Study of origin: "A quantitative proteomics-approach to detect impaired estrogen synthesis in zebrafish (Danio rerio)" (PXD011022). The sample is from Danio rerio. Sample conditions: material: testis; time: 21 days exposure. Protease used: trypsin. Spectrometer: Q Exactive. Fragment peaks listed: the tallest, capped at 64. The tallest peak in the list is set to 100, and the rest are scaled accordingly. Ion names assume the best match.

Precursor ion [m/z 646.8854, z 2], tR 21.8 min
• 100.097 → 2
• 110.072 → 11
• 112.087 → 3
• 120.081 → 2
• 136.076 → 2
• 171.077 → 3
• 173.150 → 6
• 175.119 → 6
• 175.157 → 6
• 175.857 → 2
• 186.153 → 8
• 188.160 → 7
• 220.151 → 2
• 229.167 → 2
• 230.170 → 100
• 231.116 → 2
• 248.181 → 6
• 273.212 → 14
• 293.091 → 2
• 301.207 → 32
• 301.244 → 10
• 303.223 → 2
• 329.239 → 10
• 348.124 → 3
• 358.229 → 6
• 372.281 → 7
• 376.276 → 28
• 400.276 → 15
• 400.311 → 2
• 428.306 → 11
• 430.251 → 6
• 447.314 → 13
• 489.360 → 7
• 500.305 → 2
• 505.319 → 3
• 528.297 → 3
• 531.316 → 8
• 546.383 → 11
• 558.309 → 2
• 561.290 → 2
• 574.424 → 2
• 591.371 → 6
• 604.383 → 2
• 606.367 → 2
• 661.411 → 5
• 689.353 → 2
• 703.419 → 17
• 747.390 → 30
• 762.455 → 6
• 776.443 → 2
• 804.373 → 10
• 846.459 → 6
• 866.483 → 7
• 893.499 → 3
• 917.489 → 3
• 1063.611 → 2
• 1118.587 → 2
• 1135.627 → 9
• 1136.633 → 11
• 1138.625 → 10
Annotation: 230.170 -> whole tag; 301.207 -> b1; 747.390 -> b5; 376.276 -> y1; 400.276 -> b2; 273.212 -> a1; 447.314 -> y2; 546.383 -> y3; 531.316 -> b3; 372.281 -> a2; 762.455 -> y5; 846.459 -> b6; 661.411 -> y4; 917.489 -> b7; 893.499 -> y6; 348.124 -> internal-MTD
Putative peptide: (+229.16)-AVMTDVAK(+229.16)
Confidence: 99%
Mods: a TMT 6/10/11-plex tag on the N-terminus and a TMT 6/10/11-plex tag on K8
Elemental formula: C51[13C]8H103N11[15N]2O16S
Calculated mass: 1291.7576 Da
Bond coverage: 7 of 7
Species: Danio rerio
Order not shown by the fragments: none